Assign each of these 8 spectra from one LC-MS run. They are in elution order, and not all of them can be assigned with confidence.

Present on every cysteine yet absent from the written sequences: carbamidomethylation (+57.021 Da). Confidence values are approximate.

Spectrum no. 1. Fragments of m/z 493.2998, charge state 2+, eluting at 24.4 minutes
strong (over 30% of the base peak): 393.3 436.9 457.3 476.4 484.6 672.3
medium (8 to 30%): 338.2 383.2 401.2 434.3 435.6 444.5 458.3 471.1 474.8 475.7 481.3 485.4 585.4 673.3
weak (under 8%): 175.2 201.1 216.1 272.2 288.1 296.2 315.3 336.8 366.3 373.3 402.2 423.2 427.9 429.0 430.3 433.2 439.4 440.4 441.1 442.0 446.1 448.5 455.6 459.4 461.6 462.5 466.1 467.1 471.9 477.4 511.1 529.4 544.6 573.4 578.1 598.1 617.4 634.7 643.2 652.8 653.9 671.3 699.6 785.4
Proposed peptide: unidentified
Measured neutral mass: 984.585 Da

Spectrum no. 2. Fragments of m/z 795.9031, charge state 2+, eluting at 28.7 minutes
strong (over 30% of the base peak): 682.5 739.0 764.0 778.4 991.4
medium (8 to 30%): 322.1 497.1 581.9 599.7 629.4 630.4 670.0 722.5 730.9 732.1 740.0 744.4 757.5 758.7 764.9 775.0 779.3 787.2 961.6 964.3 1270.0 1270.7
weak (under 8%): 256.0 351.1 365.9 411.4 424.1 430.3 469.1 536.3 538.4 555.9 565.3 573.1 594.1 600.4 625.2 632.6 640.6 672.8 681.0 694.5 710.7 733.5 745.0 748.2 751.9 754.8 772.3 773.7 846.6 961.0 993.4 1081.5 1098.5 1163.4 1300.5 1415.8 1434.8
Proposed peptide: LLTTGNPEAEKDM[Oxidation]R [0.95]
Mass error: +12.4 ppm; Share of listed intensity explained: 25%; Cleavages seen: 7 of 13; Measured neutral mass: 1589.792 Da
Ion assignments:
y2: 322.1
b4-H2O: 411.4
y4: 565.3
y10^2: 581.9
y12^2: 682.5
y5: 694.5
y13^2: 739.0
y6-NH3: 748.2
parent-H2O^2: 787.2
y8: 991.4

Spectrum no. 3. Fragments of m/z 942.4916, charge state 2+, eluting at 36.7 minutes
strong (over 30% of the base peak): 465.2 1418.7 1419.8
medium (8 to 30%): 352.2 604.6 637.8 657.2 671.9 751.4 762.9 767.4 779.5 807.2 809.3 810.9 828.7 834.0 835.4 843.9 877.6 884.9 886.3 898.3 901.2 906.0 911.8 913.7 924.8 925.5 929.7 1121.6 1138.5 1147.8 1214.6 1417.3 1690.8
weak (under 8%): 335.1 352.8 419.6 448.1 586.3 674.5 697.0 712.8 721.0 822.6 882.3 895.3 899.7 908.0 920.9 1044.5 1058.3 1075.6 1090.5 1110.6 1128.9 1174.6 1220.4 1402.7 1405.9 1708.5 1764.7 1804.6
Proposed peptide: no peptide assigned
Measured neutral mass: 1882.969 Da

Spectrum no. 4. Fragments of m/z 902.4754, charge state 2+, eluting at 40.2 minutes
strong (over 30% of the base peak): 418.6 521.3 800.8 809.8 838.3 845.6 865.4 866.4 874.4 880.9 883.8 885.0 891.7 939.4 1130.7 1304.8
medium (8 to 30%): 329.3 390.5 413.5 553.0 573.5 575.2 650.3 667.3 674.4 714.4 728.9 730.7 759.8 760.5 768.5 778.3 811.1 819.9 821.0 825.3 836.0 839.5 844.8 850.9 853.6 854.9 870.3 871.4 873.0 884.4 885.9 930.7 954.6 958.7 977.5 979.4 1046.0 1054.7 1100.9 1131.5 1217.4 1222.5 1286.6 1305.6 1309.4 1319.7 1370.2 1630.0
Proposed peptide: ADVTISYDHKVTGLER [0.90]
Mass error: +11.1 ppm; Share of listed intensity explained: 23%; Cleavages seen: 8 of 15; Measured neutral mass: 1802.936 Da
Ion assignments:
y5: 575.2
y6: 674.4
y14^2: 809.8
b8: 865.4
y8: 939.4
y9: 1054.7
b10: 1130.7
y10: 1217.4
y11: 1304.8
y11 iso1: 1305.6
b15: 1630.0

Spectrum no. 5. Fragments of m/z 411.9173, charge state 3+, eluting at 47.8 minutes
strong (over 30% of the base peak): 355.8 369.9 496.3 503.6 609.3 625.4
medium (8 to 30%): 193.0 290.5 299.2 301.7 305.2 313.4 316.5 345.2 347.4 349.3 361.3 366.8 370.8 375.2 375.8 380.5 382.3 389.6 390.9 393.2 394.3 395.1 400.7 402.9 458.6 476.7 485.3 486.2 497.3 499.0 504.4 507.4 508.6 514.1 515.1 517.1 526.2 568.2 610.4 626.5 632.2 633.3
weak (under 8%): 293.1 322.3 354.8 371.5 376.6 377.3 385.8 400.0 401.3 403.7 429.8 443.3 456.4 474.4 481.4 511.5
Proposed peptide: VKLGQVLFSDK [0.80]
Measured neutral mass: 1232.730 Da
Ion assignments:
y5^2: 305.2
b6^2 or a3: 313.4
y3: 349.3
y6^2: 354.8
b7^2: 369.9
b8^2: 443.3
y4: 496.3
y4 iso1: 497.3
y9^2: 503.6
b5: 526.2
y10^2: 568.2
y5: 609.3
y5 iso1: 610.4
b6: 625.4
b6 iso1: 626.5

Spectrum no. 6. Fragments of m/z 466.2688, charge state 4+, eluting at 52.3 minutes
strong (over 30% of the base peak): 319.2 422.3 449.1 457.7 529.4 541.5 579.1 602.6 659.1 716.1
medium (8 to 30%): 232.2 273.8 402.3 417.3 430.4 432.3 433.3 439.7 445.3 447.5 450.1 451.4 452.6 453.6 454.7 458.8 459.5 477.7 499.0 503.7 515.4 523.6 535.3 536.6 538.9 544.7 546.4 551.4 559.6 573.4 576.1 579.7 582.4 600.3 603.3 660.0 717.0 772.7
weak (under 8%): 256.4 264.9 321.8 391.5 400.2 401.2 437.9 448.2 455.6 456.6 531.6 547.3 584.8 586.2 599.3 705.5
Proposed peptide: APTLPKDHLMVINLSGR [0.75]
Measured neutral mass: 1861.046 Da
Ion assignments:
y2: 232.2
y5^2: 273.8
y3: 319.2
y4: 432.3
y4 iso1: 433.3
y8^2: 445.3
y5: 546.4
y5 iso1: 547.3
b11^2: 602.6
b12^2: 659.1
b7-H2O: 705.5
b13^2: 716.1
b14^2: 772.7

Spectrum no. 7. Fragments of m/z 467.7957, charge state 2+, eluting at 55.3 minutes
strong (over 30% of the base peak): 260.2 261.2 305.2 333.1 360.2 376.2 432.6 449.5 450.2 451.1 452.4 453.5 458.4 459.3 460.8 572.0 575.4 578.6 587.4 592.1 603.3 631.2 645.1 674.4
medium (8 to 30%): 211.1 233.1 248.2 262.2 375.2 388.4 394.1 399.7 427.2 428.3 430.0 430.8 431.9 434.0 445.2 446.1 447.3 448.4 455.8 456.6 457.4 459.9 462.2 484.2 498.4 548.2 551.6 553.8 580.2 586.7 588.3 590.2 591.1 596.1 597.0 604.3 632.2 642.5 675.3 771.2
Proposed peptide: LFVLSTVR [0.60]
Measured neutral mass: 933.577 Da
Ion assignments:
a2: 233.1
b2: 261.2
b3: 360.2
y3: 375.2
y4: 462.2
y5: 575.4
y6: 674.4
y6 iso1: 675.3

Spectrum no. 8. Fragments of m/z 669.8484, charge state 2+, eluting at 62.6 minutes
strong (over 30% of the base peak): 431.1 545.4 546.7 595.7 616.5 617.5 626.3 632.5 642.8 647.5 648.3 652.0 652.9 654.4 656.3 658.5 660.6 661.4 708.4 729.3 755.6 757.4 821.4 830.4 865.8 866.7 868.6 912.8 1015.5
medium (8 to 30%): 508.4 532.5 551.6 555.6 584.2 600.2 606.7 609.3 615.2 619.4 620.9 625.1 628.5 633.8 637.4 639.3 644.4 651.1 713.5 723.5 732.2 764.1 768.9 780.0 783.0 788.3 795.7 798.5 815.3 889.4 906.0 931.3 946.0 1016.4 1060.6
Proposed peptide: MFETTLAQLER [0.85]
Mass error: +12.9 ppm; Share of listed intensity explained: 15%; Cleavages seen: 5 of 10; Measured neutral mass: 1337.682 Da
Ion assignments:
y4: 545.4
y5: 616.5
y5 iso1: 617.5
parent-H2O^2: 660.6
b6: 723.5
y6: 729.3
y7: 830.4
y9: 1060.6

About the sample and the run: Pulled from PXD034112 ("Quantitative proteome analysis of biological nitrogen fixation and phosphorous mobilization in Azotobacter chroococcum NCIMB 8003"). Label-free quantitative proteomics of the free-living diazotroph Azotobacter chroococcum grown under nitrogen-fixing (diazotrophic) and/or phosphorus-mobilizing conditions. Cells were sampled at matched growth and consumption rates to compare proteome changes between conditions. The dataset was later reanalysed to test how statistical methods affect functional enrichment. Sample conditions: organism: Azotobacter chroococcum; strain: NCIMB 8003; material: cells. Digestion of the proteins employed trypsin. Fragmentation by CID; spectra measured on Orbitrap Fusion. Low-resolution MS/MS; allow 0.5 m/z on fragment masses.